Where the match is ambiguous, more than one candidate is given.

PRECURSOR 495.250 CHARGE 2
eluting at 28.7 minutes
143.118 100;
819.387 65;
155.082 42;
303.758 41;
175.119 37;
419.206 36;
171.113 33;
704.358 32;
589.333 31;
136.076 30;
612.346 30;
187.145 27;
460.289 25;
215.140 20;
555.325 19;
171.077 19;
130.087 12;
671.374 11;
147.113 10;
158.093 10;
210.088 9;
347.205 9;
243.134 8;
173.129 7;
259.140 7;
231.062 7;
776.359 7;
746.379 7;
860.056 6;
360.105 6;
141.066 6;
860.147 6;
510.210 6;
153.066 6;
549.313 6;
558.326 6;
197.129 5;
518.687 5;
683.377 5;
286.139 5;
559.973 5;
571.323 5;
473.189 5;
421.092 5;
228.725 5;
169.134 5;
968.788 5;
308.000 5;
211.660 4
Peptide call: AVDDELATR
Estimated probability: 99%
Modifications: none | Chemical formula: C40H68N12O17 | Calculated monoisotopic mass: 988.4825 Da | Intensity explained: 51% | Bond coverage: 6 of 8 | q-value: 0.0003
Matched peaks:
143.118,a2
158.093,y1-NH3
171.113,b2
175.119,y1
215.140,int EL-CO
231.062,int DD
243.134,int EL
259.140,y2-NH3
286.139,b3
347.205,y3
360.105,int DDE
460.289,y4
473.189,int DDEL
571.323,y5-H2O
589.333,y5
704.358,y6
819.387,y7

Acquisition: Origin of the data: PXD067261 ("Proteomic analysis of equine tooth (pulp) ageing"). The biological source of the sample is Equus caballus. Sample details: material: dental pulp of cheek tooth; extract: guanidine hydrochloride extract. Proteolysis: trypsin. The instrument used was Q Exactive HF.